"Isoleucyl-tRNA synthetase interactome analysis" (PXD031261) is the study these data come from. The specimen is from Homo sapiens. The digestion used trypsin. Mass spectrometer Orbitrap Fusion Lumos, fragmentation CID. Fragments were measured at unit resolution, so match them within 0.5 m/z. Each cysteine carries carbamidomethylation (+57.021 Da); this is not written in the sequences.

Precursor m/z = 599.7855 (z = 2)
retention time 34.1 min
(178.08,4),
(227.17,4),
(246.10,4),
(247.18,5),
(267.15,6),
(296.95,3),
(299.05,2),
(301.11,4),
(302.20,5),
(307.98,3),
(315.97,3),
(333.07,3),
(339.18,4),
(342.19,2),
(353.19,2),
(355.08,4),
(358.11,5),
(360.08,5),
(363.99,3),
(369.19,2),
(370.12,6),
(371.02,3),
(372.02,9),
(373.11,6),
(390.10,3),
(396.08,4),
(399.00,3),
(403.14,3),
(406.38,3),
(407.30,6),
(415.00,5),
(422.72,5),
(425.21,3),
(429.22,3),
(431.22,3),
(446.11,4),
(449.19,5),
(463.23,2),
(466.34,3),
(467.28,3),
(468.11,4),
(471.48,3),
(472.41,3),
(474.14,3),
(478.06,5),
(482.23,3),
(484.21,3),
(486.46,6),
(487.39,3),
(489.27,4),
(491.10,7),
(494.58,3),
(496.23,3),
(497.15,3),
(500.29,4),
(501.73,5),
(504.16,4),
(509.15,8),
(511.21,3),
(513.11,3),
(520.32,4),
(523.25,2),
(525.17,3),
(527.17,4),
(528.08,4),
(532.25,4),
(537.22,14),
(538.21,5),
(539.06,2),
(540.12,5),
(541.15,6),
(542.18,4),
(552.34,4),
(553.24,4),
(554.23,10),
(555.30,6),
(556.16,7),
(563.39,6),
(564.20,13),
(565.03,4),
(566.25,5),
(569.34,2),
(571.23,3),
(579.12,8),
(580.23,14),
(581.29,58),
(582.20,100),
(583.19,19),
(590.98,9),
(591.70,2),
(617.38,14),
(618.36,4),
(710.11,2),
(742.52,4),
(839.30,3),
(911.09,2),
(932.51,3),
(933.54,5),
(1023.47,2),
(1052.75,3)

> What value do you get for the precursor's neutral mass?
Using (m/z − 1.00728) × 2, the mass is 1197.556 Da.

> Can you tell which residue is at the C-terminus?
It is phenylalanine (F).

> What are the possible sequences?
VFIEGADAETF
Confidence: 0.99

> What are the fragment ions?
y5 = 582.20, y5+i = 583.19, b6 = 617.38, y5-H2O = 564.20, precursor-H2O²⁺ = 590.98, y2 = 267.15, b2 = 247.18, b4 = 489.27, y5-H2O+i = 565.03, y3 = 396.08, b6+i = 618.36, y8 = 839.30, b9 = 932.51, b3-H2O = 342.19

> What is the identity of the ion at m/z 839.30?
You are looking at y8 at m/z 839.30, which corresponds to the last 8 residues (EGADAETF), charge 1+.

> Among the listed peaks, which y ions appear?
y2, y3, y5 and y8.

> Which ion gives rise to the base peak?
The signal at m/z 582.20 is annotated y5: the last 5 residues (DAETF), charge 1+.